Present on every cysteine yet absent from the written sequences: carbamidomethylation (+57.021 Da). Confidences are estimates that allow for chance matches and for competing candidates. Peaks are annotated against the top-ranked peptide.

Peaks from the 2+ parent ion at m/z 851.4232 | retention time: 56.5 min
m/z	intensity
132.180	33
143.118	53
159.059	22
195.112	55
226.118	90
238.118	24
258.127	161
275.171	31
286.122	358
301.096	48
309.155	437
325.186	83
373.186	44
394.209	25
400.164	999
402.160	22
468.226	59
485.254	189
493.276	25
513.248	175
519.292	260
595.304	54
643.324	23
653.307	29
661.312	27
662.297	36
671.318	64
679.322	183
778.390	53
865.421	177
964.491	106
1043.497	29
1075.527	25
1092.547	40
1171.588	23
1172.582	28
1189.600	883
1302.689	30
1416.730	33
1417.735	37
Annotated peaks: 226.118 = internal PQ | 258.127 = a2 | 275.171 = y2 | 286.122 = b2 | 325.186 = internal NIP | 373.186 = internal PFQ | 400.164 = b3 | 485.254 = a4 | 513.248 = b4 | 519.292 = y4 | 595.304 = y10^2 | 662.297 = y5-NH3 | 671.318 = internal PQVSVC | 679.322 = y5 | 778.390 = y6 | 865.421 = y7 | 964.491 = y8 | 1075.527 = y9-NH3 | 1092.547 = y9 | 1171.588 = y10-H2O | 1172.582 = y10-NH3 | 1189.600 = y10 | 1302.689 = y11 | 1416.730 = y12 | 1417.735 = y12 isotope
Best hit: (+26.02)-VCNIPQVSVCPFQK
Estimated probability: 90%
Modified residues: an acetaldehyde adduct on the N-terminus
Monoisotopic mass: 1700.8378 Da
Bonds covered: 10 of 13
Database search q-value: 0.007

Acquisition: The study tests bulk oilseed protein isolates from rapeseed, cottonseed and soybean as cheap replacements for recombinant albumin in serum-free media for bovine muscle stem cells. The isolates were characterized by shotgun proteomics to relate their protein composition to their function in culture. Recorded for this sample: organism: Brassica napus; material: rapeseed protein isolate; extract: alkaline extraction, acid precipitation, soluble at pH 7.2, ultrafiltration 3 kDa. Protease for the digest: trypsin. Spectra were recorded on Orbitrap Exploris 480 using HCD fragmentation.